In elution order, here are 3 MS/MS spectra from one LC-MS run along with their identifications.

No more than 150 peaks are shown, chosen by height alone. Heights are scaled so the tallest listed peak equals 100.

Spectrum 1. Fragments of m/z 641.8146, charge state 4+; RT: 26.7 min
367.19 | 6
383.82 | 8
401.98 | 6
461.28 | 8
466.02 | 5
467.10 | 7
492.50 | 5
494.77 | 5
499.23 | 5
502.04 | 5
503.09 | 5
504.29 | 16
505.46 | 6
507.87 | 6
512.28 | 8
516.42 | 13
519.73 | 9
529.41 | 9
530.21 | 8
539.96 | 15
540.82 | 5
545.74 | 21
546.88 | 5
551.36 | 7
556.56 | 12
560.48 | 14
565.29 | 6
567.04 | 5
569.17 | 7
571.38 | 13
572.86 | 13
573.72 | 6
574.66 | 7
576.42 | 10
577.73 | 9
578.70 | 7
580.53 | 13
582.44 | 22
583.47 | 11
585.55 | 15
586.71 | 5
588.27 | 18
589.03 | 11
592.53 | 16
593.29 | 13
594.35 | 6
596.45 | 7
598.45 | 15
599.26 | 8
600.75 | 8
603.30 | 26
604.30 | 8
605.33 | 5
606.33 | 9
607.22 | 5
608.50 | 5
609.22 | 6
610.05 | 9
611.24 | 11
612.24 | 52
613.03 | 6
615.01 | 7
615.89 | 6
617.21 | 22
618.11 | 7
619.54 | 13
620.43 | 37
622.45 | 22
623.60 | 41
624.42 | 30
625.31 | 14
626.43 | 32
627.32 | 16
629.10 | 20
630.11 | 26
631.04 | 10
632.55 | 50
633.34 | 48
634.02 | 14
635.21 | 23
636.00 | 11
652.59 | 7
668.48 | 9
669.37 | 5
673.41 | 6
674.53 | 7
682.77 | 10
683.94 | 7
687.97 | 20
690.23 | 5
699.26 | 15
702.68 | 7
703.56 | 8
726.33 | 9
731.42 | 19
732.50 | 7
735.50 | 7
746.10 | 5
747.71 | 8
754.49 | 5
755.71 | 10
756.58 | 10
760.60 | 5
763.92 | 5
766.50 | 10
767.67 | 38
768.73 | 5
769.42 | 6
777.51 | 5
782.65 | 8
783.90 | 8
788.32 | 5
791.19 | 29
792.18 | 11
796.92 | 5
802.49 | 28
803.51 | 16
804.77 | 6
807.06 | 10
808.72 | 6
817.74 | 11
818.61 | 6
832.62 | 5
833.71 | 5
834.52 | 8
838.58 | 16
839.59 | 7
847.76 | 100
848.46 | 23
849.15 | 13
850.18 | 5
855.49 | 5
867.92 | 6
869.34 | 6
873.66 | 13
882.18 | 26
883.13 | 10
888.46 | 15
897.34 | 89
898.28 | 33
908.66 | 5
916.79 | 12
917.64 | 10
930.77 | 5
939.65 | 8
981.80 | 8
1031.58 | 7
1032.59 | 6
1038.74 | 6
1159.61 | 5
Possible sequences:
* HHSENQSLDRVTETQAQVDELK | 99%
Peak labels: b16+++ at 612.24 | b13++ at 767.67 | y7 at 802.49 | b15++ at 882.18 | y5 at 603.30 | y6 at 731.42 | y4 at 504.29 | y7 isotope at 803.51 | y16++ at 916.79 | y5 isotope at 604.30 | b17++ at 981.80 | y6 isotope at 732.50 | y4 isotope at 505.46

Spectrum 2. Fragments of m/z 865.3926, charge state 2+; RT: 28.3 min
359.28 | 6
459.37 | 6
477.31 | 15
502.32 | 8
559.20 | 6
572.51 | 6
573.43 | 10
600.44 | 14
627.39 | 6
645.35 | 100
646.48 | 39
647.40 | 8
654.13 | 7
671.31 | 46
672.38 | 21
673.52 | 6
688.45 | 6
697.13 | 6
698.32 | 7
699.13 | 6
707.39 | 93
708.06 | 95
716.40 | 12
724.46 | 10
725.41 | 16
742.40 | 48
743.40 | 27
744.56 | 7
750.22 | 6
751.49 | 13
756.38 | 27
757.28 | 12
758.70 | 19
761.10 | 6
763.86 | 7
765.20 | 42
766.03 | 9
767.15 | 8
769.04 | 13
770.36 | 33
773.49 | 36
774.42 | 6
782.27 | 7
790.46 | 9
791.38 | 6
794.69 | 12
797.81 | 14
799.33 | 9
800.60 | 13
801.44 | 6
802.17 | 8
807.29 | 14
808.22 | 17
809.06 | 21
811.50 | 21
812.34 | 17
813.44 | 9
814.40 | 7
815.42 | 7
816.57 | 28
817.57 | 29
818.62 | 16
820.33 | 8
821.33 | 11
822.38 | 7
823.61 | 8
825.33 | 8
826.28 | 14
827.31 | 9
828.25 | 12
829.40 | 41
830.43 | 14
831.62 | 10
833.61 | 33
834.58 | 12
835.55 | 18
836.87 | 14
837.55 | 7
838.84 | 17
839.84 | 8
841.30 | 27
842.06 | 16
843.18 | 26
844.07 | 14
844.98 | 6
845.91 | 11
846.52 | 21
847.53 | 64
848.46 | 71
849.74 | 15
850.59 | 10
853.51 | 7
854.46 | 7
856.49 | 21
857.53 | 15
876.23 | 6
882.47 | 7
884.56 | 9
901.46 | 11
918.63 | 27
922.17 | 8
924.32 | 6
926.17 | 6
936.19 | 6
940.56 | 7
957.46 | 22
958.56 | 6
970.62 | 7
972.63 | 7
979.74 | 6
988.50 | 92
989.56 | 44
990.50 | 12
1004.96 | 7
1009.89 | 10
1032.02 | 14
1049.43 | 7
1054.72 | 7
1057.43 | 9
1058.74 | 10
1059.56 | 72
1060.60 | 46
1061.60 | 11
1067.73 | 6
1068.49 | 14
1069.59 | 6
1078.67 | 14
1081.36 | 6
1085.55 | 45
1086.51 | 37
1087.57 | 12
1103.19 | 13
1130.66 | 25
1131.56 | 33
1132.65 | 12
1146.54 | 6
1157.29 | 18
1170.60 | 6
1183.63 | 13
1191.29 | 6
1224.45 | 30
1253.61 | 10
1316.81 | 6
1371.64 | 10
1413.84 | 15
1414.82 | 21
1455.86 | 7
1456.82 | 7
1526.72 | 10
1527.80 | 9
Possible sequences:
* NSDPWAASQQPASDAGK | 99%
Peak labels: y7 at 645.35 | y14++ at 707.39 | y10 at 988.50 | y11 at 1059.56 | b7 at 742.40 | y11 isotope at 1060.60 | b6 at 671.31 | b10 at 1085.55 | y10 isotope at 989.56 | y15++ at 765.20 | b8 at 829.40 | y7 isotope at 646.48 | b10 isotope at 1086.51 | y8 at 773.49 | b7 isotope at 743.40 | y12 at 1130.66 | b9 at 957.46 | b6 isotope at 672.38 | p-H2O++ at 856.49 | b7-NH3 at 725.41 | y5 at 477.31 | y14 at 1413.84 | b8 isotope at 830.43 | b10-NH3 at 1068.49 | y9 at 901.46 | b15 at 1526.72 | b12 at 1253.61 | b15 isotope at 1527.80 | b10-NH3 isotope at 1069.59 | y8 isotope at 774.42 | y7-H2O at 627.39 | b9 isotope at 958.56 | y13 at 1316.81

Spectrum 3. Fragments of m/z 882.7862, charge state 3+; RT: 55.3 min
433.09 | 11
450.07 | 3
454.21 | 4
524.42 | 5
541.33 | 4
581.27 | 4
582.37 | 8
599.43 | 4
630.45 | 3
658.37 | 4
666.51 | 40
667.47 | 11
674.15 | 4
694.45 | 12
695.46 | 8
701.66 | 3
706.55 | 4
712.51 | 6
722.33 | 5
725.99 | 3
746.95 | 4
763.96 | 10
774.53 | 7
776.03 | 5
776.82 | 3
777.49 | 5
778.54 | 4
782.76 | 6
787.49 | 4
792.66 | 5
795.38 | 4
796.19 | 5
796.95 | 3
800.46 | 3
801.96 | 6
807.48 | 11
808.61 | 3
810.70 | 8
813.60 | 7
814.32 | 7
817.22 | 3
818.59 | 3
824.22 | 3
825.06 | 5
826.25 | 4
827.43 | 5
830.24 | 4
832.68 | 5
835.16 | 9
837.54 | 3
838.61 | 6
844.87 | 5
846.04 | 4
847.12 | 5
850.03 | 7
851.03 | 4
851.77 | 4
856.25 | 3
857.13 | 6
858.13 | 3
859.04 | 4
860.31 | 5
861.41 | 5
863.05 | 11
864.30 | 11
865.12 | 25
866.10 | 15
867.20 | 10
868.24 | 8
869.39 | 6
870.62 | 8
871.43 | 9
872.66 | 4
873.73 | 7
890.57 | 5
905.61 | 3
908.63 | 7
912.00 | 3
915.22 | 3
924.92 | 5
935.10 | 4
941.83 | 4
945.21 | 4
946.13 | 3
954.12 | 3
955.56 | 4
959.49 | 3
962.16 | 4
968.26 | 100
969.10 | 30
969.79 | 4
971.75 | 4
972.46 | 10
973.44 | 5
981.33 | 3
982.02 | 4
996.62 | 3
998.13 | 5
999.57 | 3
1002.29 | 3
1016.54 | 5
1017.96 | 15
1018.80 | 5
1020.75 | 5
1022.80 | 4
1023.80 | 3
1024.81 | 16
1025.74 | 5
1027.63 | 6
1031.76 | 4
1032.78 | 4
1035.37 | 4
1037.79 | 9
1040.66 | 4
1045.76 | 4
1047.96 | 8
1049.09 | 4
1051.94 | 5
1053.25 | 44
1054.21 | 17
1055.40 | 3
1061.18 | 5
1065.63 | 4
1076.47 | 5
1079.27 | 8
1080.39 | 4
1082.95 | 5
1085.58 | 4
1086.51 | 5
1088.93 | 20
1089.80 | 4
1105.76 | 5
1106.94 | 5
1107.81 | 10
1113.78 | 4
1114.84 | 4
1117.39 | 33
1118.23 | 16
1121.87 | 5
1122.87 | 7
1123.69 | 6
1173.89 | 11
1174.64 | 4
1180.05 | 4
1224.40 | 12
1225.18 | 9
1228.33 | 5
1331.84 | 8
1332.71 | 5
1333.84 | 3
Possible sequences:
* QATLGAGLPIATPC(+57.02)TTVNKVC(+57.02)ASGMK | 90%
Peak labels: y18++ at 968.26 | y20++ at 1053.25 | y22++ at 1117.39 | y21++ at 1088.93 | y19++ at 1024.81 | y24++ at 1224.40 | b8-H2O at 694.45 | y23++ at 1173.89 | y16++ at 863.05

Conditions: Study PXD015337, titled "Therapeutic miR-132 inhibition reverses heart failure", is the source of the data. Sampled organism(s): Rattus norvegicus. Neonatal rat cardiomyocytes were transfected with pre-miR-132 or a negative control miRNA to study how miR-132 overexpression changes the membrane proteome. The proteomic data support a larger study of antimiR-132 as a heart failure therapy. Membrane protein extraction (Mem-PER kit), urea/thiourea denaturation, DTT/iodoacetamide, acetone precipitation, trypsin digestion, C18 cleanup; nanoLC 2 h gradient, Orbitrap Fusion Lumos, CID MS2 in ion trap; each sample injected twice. The sample: material: neonatal rat cardiomyocytes, membrane protein fraction. Digestion: trypsin. Instrument: Orbitrap Fusion Lumos. The fragment scans are low resolution (about ±0.5 m/z).